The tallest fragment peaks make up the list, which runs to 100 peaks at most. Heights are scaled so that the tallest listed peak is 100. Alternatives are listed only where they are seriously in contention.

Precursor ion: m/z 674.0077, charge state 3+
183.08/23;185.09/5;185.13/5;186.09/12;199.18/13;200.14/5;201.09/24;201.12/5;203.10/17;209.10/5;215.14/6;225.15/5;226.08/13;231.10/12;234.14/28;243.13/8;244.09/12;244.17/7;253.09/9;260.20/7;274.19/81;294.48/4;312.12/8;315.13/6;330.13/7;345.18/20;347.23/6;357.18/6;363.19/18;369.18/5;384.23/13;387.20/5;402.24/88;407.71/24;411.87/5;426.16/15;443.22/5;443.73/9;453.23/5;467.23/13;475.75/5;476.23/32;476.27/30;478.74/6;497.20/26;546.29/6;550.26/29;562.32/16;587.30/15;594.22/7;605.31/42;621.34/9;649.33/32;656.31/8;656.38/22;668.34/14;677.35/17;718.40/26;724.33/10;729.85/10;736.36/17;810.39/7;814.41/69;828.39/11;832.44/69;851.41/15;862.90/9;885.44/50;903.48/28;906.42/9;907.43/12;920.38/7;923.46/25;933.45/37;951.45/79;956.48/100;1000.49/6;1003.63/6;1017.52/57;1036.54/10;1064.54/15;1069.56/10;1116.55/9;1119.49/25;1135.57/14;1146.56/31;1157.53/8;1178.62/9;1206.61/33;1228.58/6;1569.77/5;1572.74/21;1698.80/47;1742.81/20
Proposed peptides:
1) RTEYVSNTIAAHDNTSLK (near certain, 99%)
Modified residues: none
Formula: C85H138N26O31
Calculated mass: 2019.0021 Da
Source protein: RNA polymerase II-associated protein 1 (PAF1, P38351)
Residues: 120-137
Taxon: Saccharomyces cerevisiae
Neutral mass: 2019.001 Da
Order not fixed by the main ion series: R1-E3, N7-T8, L17-K18
Peak assignments: y9 956.48 | b8 951.45 | y7 814.41 | y8 885.44 | b8-H2O 933.45 | b11 1206.61 | b5 649.33 | b8^2 476.23 | b4 550.26 | y17-H2O^2 923.46 | y7^2 407.71 | b14 1572.74 | b16-H2O 1742.81 | b6 736.36 | y6 677.35 | y5 562.32 | b9 1064.54 | b10 1135.57 | prec-NH3^3 668.34 | b8-H2O^2 467.23 | b15-H2O^2 828.39 | y10 1069.56 | b13^2 729.85 | a9 1036.54 | a5 621.34 | a11 1178.62 | y2 260.20 | y3 347.23 | y9^2 478.74 | y8^2 443.22 | b3 387.20

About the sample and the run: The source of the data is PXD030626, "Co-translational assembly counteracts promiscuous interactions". Sample: Saccharomyces cerevisiae. The study asks whether structural motifs in yeast nucleoporins drive co-translational assembly of nuclear pore subcomplexes. Quantitative mass spectrometry of StrepII-tagged Nsp1 pull-downs compared complex composition between Nup57 wild-type and Nup57 mutant strains (alpha-beta domain deletion and CCS1 chimeras with Nup82). Experimental condition: material: affinity pull-down eluate. Peptides were produced with trypsin as the protease. Analysis was carried out on Orbitrap Fusion Lumos. Fragment m/z values are singly charged equivalents where a charge could be assigned, and as recorded otherwise.